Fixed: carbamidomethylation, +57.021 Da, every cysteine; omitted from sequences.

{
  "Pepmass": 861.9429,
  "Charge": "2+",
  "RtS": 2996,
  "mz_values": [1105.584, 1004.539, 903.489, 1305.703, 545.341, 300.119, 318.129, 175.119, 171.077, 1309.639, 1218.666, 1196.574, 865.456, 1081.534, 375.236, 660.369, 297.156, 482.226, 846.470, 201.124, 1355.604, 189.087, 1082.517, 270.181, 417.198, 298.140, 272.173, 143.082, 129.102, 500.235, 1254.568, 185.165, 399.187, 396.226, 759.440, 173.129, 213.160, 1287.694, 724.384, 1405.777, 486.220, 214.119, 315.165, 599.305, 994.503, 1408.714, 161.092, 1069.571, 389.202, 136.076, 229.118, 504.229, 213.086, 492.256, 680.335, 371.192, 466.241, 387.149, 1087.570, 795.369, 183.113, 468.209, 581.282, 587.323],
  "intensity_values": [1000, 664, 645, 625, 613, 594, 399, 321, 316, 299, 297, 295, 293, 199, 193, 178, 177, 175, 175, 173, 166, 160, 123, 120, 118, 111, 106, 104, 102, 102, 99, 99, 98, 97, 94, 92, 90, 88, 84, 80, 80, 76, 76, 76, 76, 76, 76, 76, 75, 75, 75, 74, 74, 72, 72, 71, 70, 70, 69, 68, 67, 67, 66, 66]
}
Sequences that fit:
* AAATVLDSEPLYGYPR (confidence 0.99)
Modified residues: none; Formula: C78H119N19O25; Theoretical neutral mass: 1721.8625 Da; Bonds covered: 11 of 15; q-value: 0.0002; Source protein: Hydrolase (FRAAL5012, Q0RFT9); Precursor neutral mass: 1721.871 Da; Order not fixed by the main ion series: P10-Y12, G13-Y14
Marked peaks: 175.119 -> y1 | 1309.639 -> y11 | 1196.574 -> y10 | 865.456 -> y7 | 1081.534 -> y9 | 297.156 -> b4-18 | 272.173 -> y2 | 143.082 -> b2 | 396.226 -> b5-18 | 214.119 -> b3 | 315.165 -> b4 | 994.503 -> y8 | 1408.714 -> y12 | 136.076 -> immonium Y | 492.256 -> y4
Probable second peptide in the scan: STEVSLTTGSVDGLSIR, 2+, precursor 861.45. Ions: 189.087 -> b2 | 318.129 -> b3 | 375.236 -> y3 | 417.198 -> b4 | 504.229 -> b5 | 545.341 -> y5 | 660.369 -> y6 | 759.440 -> y7 | 846.470 -> y8 | 903.489 -> y9 | 1004.539 -> y10 | 1105.584 -> y11 | 1218.666 -> y12 | 1305.703 -> y13

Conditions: The sample comes from Frankia alni ACN14a. The sample: strain: ACN14a. Proteolysis: trypsin. The instrument in this experiment was Q Exactive.